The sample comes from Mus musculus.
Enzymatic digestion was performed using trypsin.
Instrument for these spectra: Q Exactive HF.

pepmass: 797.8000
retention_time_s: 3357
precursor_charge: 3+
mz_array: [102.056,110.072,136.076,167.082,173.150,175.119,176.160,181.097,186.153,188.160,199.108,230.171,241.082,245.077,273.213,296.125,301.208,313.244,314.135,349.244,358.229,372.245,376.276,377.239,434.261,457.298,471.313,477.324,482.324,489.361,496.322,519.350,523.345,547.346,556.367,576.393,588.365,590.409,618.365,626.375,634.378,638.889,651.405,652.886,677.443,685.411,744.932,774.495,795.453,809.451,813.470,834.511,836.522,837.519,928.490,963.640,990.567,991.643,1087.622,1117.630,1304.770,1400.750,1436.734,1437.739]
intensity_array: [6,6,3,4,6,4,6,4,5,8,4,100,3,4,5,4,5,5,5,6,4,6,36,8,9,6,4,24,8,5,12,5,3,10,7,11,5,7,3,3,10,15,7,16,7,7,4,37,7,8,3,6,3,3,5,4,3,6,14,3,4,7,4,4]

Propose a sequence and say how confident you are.
(+229.16)-FGLSK(+229.16)PSEPSEPTVTK(+229.16)
Confidence: firm

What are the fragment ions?
- immonium E, 102.06
- internal-PT-H2O, 181.10
- internal-PT, 199.11
- intact tag, 230.17
- internal-PSE-H2O, 296.13
- internal-PSE, 314.14
- a1, 349.24
- y1, 376.28
- b1, 377.24
- b2, 434.26
- y2, 477.32
- b5++, 496.32
- a3, 519.35
- b3, 547.35
- y3, 576.39
- b7++, 588.37
- b4, 634.38
- b8++, 652.89
- y4, 677.44
- b10++, 744.93
- y5, 774.50
- b11++, 809.45
- a5, 963.64
- y7, 990.57
- b5, 991.64
- y8, 1087.62
- b8, 1304.77
- y11, 1400.75

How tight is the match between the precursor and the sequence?
The mass error is +4.9 ppm, as the calculated m/z is 797.7961.

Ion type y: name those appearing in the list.
y1, y2, y3, y4, y5, y7, y8 and y11.